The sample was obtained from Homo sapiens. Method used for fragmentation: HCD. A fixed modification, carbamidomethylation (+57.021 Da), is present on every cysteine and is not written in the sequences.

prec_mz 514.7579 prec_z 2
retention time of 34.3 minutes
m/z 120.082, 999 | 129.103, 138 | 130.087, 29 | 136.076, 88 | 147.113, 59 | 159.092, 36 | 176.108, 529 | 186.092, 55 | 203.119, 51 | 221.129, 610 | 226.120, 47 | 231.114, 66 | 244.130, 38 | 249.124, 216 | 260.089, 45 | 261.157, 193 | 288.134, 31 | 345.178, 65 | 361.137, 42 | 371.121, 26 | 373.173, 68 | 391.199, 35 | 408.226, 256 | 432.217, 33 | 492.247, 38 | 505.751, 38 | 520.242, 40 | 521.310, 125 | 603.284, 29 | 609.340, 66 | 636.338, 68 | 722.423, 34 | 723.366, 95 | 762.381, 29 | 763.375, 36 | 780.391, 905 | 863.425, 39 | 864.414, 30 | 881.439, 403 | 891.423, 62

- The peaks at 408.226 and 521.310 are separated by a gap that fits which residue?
  With a residue mass of 113.084, leucine or isoleucine (L/I) matches the gap of 113.084.

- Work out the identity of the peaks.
  y1 +K 147.113, y2 +N 261.157, y3 +F 408.226, y4 +I 521.310, y5 +D 636.338, y6 +S 723.366, y7 +G 780.391, y8 +T 881.439, b2 +FT 249.124, y1-H2O 129.103, y1-NH3 130.087, y2-NH3 244.130, y3-NH3 391.199, y7-H2O 762.381, y8-H2O 863.425, y8-NH3 864.414, y8-H2O 2+ 432.217, b2-H2O 231.114, b3-H2O 288.134, b6-H2O 603.284, a2 221.129, p-H2O 2+ 505.751, int. GSD 260.089, int. TGSD 361.137, int. GSDI 373.173, imm F 120.082

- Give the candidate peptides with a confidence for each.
  FTGSDIFNK [secure, 99%]

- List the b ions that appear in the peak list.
  b2.